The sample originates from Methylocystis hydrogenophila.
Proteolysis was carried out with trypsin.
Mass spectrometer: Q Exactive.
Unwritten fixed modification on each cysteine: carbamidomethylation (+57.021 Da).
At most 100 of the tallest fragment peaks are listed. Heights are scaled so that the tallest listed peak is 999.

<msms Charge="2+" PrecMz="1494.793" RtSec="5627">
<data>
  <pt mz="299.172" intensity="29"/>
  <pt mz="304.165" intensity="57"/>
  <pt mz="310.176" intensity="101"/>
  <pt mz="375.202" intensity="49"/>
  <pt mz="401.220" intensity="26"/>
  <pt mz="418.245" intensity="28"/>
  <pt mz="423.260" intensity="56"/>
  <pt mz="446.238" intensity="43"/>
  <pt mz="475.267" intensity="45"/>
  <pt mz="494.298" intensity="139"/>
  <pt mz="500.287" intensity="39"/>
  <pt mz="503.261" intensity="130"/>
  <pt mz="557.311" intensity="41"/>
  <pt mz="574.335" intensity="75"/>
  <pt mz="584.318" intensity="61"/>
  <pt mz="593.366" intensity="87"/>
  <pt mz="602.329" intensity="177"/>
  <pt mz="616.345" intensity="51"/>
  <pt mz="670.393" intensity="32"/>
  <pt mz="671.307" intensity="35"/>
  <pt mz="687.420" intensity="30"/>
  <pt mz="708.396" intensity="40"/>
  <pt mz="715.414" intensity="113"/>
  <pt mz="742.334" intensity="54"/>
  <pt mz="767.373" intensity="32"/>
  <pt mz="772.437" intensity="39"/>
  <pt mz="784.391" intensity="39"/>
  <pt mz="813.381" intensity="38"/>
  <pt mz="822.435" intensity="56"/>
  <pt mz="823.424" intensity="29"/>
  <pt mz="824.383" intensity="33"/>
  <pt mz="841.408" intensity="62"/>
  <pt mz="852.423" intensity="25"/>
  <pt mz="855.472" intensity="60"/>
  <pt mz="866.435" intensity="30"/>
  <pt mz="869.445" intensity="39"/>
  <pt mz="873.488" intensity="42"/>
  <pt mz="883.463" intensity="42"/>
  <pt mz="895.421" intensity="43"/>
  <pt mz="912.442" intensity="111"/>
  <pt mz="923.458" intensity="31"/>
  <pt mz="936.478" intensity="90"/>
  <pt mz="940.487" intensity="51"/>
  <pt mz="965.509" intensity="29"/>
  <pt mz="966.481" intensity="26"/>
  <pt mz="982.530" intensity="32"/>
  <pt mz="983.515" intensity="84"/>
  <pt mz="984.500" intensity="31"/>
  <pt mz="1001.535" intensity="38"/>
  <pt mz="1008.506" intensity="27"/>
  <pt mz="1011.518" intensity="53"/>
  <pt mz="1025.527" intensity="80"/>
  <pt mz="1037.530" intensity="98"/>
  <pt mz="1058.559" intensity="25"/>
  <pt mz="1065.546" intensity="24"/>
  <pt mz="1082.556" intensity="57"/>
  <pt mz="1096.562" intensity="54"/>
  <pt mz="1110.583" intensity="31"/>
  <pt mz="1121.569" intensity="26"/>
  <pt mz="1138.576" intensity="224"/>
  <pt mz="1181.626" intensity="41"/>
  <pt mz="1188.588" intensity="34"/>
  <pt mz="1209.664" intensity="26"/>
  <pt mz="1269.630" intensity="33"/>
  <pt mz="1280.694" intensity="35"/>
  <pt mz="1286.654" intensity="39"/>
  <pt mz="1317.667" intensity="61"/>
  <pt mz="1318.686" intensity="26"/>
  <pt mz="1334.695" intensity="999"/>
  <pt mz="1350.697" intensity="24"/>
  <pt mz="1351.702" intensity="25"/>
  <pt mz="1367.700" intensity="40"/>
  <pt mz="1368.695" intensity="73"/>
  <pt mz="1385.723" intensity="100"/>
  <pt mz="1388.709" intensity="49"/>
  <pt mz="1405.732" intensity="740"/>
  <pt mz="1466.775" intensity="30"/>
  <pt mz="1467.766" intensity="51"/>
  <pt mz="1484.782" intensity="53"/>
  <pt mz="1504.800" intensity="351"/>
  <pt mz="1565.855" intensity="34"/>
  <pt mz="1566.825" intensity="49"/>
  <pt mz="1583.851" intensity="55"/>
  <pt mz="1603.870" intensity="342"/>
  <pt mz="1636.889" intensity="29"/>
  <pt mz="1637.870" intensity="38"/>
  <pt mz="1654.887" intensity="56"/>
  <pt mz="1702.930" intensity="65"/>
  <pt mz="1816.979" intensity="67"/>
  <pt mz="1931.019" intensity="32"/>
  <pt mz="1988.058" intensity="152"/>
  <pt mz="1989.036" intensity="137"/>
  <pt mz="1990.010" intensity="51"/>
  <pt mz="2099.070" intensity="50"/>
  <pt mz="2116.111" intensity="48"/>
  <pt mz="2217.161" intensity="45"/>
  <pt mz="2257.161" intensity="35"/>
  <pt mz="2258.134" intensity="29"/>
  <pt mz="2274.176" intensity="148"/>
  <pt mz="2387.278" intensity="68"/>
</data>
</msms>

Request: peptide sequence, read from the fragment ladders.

The precursor at m/z 1494.793, charge 2+, has a neutral mass of 2987.571 Da.

With water plus a proton (19.018) as the starting point, the y ladder from the C-terminus reads:
y2 310.176: +291.158 = a mass that would fit K + Y
y3 423.260: +113.084 = L/I
y4 494.298: +71.038 = A
y5 593.366: +99.068 = V
y6 708.396: +115.030 = D
y7 822.435: +114.039 = N
y8 936.478: +114.043 = N
y9 1037.530: +101.052 = T
y10 1138.576: +101.046 = T
y12 1334.695: +196.119 = a mass that would fit P + V
y13 1405.732: +71.037 = A
y14 1504.800: +99.068 = V
y15 1603.870: +99.070 = V
y16 1702.930: +99.060 = V
y17 1816.979: +114.049 = N
y18 1931.019: +114.040 = N
y19 1988.058: +57.039 = G
y20 2116.111: +128.053 = Q
y21 2217.161: +101.050 = T
y22 2274.176: +57.015 = G
y23 2387.278: +113.102 = L/I
The gap from the last y ion to the whole peptide (MH+) is 601.30, which corresponds to residues not identified by this step

b series, N-terminal end first, starting from the mass of a proton (1.007):
b? 304.165: +303.158 = a mass that would fit F + R
b? 375.202: +71.037 = A
b? 446.238: +71.036 = A
b? 503.261: +57.023 = G
b? 602.329: +99.068 = V
b? 715.414: +113.085 = L/I
b? 772.437: +57.023 = G
b? 873.488: +101.051 = T
b? 1001.535: +128.047 = Q
b? 1058.559: +57.024 = G
b? 1286.654: +228.095 = a mass that would fit D + L/I, or E + V, or M + P, or N + N
b? 1385.723: +99.069 = V
b? 1484.782: +99.059 = V
b? 1583.851: +99.069 = V
b? 1654.887: +71.036 = A

Putting the steps together: [303.158]AAGVLGTQGNNVVVA[196.119]TTNNDVAL[291.158]. This is not a full sequence. Leu and Ile weigh the same, so both are written L.

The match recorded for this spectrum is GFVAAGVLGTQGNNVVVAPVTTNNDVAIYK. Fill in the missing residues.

- GFV: calculated 303.158, observed 303.158
- PV: calculated 196.121, observed 196.119
- YK: calculated 291.158, observed 291.158
Its calculated mass is 2987.572 Da, and the precursor gives 2987.571.

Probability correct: 0.99
Fragment assignments:
y2: 310.176
y3: 423.260
y4: 494.298
y5: 593.366
y6: 708.396
y7: 822.435
y8: 936.478
y9: 1037.530
y10: 1138.576
y12: 1334.695
y13: 1405.732
y14: 1504.800
y15: 1603.870
y16: 1702.930
y17: 1816.979
y18: 1931.019
y19: 1988.058
y20: 2116.111
y21: 2217.161
y22: 2274.176
y23: 2387.278
b3: 304.165
b4: 375.202
b5: 446.238
b6: 503.261
b7: 602.329
b8: 715.414
b9: 772.437
b10: 873.488
b11: 1001.535
b12: 1058.559
b14: 1286.654
b15: 1385.723
b16: 1484.782
b17: 1583.851
b18: 1654.887
y12-NH3: 1317.667
y13-NH3: 1388.709
y20-NH3: 2099.070
y22-NH3: 2257.161
b7-H2O: 584.318
b10-H2O: 855.472
b14-NH3: 1269.630
b15-H2O: 1367.700
b15-NH3: 1368.695
b16-H2O: 1466.775
b16-NH3: 1467.766
b17-H2O: 1565.855
b17-NH3: 1566.825
b18-H2O: 1636.889
b18-NH3: 1637.870
a5: 418.245
a6: 475.267
a7: 574.335
a8: 687.420
int(VAAG): 299.172